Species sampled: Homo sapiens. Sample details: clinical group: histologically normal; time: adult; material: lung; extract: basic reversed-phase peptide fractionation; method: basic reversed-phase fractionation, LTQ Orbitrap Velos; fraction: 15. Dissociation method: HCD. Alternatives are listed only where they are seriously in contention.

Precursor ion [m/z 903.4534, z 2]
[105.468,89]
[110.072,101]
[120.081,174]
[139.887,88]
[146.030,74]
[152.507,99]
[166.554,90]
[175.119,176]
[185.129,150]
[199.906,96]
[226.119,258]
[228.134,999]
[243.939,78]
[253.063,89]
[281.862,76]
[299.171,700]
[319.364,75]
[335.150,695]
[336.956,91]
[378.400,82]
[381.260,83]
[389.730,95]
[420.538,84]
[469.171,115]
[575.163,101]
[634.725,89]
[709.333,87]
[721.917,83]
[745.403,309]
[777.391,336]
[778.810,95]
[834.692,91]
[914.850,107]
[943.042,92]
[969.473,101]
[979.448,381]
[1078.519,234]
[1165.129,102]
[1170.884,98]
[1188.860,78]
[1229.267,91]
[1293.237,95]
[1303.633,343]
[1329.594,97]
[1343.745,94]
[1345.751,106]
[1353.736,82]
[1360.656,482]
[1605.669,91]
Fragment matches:
y1	175.119
y2	335.150
y6	777.391
y8	979.448
y9	1078.519
y11	1303.633
y12	1360.656
b2	228.134
b3	299.171
int(LA)	185.129
int(PQ)	226.119
immonium F	120.081
Suggested sequence: (carb)-ALAFGPQVSDTLLDC(cam)R (almost certain)
PTMs: carbamylation on the N-terminus and carbamidomethylation on C15; Calculated mass: 1804.8778 Da; Error: +8.0 ppm; Protein: Dynactin subunit 1 (DCTN1, Q14203); Protein's organism: Homo sapiens; Measured neutral mass: 1804.892 Da; Residues the ladder does not order: A1-L2, P6-Q7, S9-D10, T11-D14